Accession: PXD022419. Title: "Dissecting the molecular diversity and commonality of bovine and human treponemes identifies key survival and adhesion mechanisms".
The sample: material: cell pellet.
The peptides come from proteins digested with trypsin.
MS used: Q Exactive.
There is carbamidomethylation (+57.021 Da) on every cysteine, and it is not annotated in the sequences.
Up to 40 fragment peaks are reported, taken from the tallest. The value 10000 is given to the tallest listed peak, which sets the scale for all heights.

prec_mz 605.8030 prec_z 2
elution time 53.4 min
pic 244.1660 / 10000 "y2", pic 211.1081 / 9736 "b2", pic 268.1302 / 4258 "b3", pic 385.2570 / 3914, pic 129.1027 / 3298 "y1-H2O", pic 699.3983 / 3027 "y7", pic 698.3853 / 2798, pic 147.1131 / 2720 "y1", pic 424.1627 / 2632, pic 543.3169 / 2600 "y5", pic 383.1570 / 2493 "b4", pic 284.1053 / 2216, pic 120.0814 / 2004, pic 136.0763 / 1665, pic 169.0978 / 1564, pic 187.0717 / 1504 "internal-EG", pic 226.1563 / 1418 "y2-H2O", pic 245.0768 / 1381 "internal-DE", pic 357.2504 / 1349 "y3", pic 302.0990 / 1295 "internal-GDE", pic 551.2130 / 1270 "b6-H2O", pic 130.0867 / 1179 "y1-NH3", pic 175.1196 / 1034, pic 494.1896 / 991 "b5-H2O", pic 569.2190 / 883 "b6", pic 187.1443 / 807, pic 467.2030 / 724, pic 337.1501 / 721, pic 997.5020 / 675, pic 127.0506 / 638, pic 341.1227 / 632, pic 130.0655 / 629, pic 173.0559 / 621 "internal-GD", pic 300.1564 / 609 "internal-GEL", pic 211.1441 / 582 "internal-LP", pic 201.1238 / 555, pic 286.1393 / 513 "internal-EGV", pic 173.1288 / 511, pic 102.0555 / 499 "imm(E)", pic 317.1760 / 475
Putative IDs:
#1 LN[-17.0265]GDEGVGELPK (prob. 75%)
Precursor neutral mass: 1209.591 Da